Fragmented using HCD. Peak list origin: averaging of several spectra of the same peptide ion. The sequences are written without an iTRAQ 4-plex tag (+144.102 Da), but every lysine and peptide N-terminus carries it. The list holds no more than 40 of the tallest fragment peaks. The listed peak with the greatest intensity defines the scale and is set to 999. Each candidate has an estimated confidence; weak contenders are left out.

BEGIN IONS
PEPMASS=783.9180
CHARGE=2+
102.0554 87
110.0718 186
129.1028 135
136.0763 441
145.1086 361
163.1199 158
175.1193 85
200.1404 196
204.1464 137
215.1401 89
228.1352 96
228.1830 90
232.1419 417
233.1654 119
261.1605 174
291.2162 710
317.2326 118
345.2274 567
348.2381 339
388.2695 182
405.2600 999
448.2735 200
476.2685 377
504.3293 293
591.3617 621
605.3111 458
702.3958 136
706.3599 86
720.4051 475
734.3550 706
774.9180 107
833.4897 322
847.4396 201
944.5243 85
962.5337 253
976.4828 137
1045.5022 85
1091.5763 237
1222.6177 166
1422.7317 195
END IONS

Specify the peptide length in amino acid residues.
A total of 12 residues.

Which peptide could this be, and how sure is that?
SLMEEIESVGGK
Reliability: secure, 99%
Lower-ranked matches: n/a

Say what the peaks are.
405.2600 (y3) | 291.2162 (y1) | 734.3550 (b5) | 591.3617 (y5) | 345.2274 (b2) | 720.4051 (y6) | 605.3111 (b4) | 232.1419 (b1) | 476.2685 (b3) | 145.1086 (intact tag) | 348.2381 (y2) | 833.4897 (y7) | 504.3293 (y4) | 962.5337 (y8) | 1091.5763 (y9) | 847.4396 (b6) | 448.2735 (a3) | 1222.6177 (y10) | 976.4828 (b7) | 204.1464 (a1) | 702.3958 (y6-H2O) | 317.2326 (a2) | 774.9180 (p-H2O^2+) | 102.0554 (immonium E) | 706.3599 (a5) | 1045.5022 (b8-H2O) | 944.5243 (y8-H2O)

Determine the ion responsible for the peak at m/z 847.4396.
m/z 847.4396, ion b6, the first 6 residues (SLMEEI), charge 1+.